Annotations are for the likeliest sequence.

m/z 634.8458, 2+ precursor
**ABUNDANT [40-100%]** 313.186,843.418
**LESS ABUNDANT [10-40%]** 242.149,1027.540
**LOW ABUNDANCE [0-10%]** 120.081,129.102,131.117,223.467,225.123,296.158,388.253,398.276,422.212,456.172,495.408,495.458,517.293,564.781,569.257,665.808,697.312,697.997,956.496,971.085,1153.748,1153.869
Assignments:
- y3 +LQK, 388.253
- y4 +E, 517.293
- y7 +PND, 843.418
- y7²⁺, 422.212
- y8 +I, 956.496
- y9 +A, 1027.540
- b2 +IQ, 242.149
- b3 +A, 313.186
- y1-H2O, 129.102
- b2-NH3, 225.123
- b3-NH3, 296.158
- internal-PNDE, 456.172
- internal-PNDEL, 569.257
- internal-PNDELQ, 697.312
Top candidate: IQAIPNDELQK
Confidence: almost certain, 99%
Other possibilities: n/a
Modifications: none
Monoisotopic mass: 1267.6772 Da
Mass error: -0.1 ppm
Explained intensity: 88%
Bonds covered: 5 of 10
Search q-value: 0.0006
Species: Spironucleus salmonicida
Residues the ladder does not order: I1-Q2, P5-D7, L9-K11

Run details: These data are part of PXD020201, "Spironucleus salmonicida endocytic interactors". Biological source: Spironucleus salmonicida. Sample details: extract: native anti-HA co-immunoprecipitation eluate. The proteins were cleaved with trypsin. Mass spectrometer used: Orbitrap Fusion Lumos.